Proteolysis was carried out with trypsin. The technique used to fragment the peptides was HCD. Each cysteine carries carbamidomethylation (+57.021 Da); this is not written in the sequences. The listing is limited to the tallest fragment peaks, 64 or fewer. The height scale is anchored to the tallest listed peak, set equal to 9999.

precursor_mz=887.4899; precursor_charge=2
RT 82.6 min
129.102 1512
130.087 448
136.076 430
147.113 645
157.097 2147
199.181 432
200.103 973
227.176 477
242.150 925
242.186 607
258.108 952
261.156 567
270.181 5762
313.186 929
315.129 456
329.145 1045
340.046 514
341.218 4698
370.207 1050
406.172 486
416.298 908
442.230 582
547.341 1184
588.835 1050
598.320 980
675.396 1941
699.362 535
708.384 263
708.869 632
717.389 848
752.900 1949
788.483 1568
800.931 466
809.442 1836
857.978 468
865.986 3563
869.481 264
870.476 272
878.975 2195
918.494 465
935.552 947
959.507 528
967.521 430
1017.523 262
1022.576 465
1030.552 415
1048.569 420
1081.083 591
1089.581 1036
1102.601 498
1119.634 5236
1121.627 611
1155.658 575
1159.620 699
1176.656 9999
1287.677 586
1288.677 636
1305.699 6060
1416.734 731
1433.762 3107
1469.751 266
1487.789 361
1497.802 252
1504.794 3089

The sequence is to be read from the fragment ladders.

Taking the precursor at m/z 887.4899 with its charge of 2+, we get a neutral mass of 1772.965 Da.

Series: y; read from: C-terminus; start: water plus a proton (19.018):
y1 147.113: +128.095 = K
y3 416.298: +269.185 = tentatively L/I + R, order unknown
y4 547.341: +131.043 = M
y5 675.396: +128.055 = Q
y6 788.483: +113.087 = L/I
y7 935.552: +147.069 = F
y8 1022.576: +87.024 = S
y9 1119.634: +97.058 = P
y10 1176.656: +57.022 = G
y11 1305.699: +129.043 = E
y12 1433.762: +128.063 = Q
y13 1504.794: +71.032 = A
What remains between the final y ion and the whole peptide (MH+)? 269.18 = tentatively L/I + R, order unknown

b ladder, starting at 1.007 for a proton, read from the N-terminus:
b? 157.097: +156.090 = tentatively R, or G + V, order unknown
b? 270.181: +113.084 = L/I
b? 341.218: +71.037 = A
b? 598.320: +257.102 = tentatively A + W, or C(+57.02) + P, or E + Q, order unknown

Putting the steps together: [156.090]LAQEGPSFLQM[269.185]K. This is not a full sequence. Each L may be isoleucine.

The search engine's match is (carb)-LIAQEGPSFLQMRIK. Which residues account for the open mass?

156.090 Da is (carb)-L, whose residues add up to 156.090.
269.185 Da is RI, whose residues add up to 269.185.
Calculated mass 1772.961 Da; observed 1772.965 Da.

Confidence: 99%
Fragment annotation:
1176.66	y10
1305.70	y11
270.18	b2
1119.63	y9
341.22	b3
1433.76	y12
1504.79	y13
878.98	p-NH3++
157.10	b1
752.90	y13++
675.40	y5
809.44	y14++
788.48	y6
129.10	a1
547.34	y4
588.84	y10++
329.15	internal AQE
598.32	b5
200.10	internal AQ
258.11	internal QE
935.55	y7
313.19	internal IAQ
242.15	internal LQ
416.30	y3
717.39	y12++
1416.73	y12-NH3
1159.62	y10-NH3
147.11	y1
1288.68	y11-NH3
708.87	y12-NH3++
242.19	a2
1287.68	y11-H2O
442.23	internal IAQE
1102.60	y9-NH3
800.93	y14-NH3++
1022.58	y8
315.13	internal QEG
130.09	y1-NH3
708.38	y12-H2O++